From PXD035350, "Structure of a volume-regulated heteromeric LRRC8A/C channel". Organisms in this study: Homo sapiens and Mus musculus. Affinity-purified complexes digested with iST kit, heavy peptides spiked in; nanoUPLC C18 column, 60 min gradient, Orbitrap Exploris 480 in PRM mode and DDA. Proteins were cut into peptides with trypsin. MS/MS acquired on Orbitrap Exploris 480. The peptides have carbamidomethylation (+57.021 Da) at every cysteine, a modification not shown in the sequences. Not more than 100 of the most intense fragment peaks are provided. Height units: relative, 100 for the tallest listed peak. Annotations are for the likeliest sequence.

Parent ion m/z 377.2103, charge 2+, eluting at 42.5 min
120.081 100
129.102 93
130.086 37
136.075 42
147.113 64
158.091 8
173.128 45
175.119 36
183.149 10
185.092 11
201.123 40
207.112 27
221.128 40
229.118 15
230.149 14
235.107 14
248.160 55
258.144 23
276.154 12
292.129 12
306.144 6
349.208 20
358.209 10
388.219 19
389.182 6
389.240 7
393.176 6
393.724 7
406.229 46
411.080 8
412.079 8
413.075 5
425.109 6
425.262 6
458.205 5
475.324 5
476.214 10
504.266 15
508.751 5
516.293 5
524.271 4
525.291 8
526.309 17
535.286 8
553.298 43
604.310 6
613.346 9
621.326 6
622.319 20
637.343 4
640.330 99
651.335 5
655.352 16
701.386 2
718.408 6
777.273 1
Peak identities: imm F at 120.081; y6 at 640.330; y1-H2O at 129.102; y1 at 147.113; y2 at 248.160; y4 at 406.229; a2 at 173.128; y5 at 553.298; b2 at 201.123; y1-NH3 at 130.086; SF-CO internal at 207.112; y6-H2O at 622.319; y3 at 349.208; y4-H2O at 388.219; y2-H2O at 230.149; SF internal at 235.107; SFG internal at 292.129; y5-H2O at 535.286; SFGT internal at 393.176; FGT internal at 306.144
Candidates:
* ISFGTTK (confident, 99%)
Modifications: none
Calculated mass: 752.4069 Da
Error: -1.1 ppm
Intensity explained: 66%
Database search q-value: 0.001
Neutral mass: 752.406 Da
Termini: one end was not made by the enzyme